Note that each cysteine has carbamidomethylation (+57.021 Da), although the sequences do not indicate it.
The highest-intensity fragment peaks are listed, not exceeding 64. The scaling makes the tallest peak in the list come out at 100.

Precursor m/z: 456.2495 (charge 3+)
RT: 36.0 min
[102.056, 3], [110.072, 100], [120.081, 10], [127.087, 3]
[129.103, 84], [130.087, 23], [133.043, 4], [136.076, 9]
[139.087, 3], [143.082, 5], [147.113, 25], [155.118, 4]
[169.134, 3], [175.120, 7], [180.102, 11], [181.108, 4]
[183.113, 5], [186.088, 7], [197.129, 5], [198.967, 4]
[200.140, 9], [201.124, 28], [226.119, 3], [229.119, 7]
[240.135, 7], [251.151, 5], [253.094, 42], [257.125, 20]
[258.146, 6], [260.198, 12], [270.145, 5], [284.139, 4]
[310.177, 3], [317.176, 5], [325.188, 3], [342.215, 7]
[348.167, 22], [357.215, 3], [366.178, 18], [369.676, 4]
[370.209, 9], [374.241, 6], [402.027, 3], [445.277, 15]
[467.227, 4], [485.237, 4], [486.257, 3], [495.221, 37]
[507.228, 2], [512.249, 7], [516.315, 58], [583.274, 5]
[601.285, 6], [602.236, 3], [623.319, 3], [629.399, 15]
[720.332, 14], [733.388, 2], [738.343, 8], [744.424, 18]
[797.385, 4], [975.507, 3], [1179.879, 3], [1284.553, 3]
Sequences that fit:
#1 HDLEKDIAANIK - 99%
PTMs: none; Formula: C59H99N17O20; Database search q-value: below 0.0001; Organism: Schistosoma mansoni
Labelled peaks:
mz,ion
147.11,y(1)
260.20,y(2)
374.24,y(3)
445.28,y(4)
516.32,y(5)
629.40,y(6)
744.42,y(7)
253.09,b(2)
366.18,b(3)
495.22,b(4)
623.32,b(5)
738.34,b(6)
369.68,b(6)++
129.10,y(1)-H2O
130.09,y(1)-NH3
357.22,y(3)-NH3
348.17,b(3)-H2O
720.33,b(6)-H2O
467.23,a(4)
143.08,int(AA)
186.09,int(AN)
201.12,int(DL-CO)
229.12,int(DL)
240.14,int(EK-H2O)
257.13,int(AAN)
258.15,int(EK)
370.21,int(IAAN)
486.26,int(DLEK)
102.06,immonium E
110.07,immonium H

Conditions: Taxon: Schistosoma mansoni. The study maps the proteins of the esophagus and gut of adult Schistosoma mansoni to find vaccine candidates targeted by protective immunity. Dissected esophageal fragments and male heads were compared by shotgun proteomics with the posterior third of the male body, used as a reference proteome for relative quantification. The sample: material: esophageal fragment; time: adult, 45 days after mouse infection. Digest: trypsin.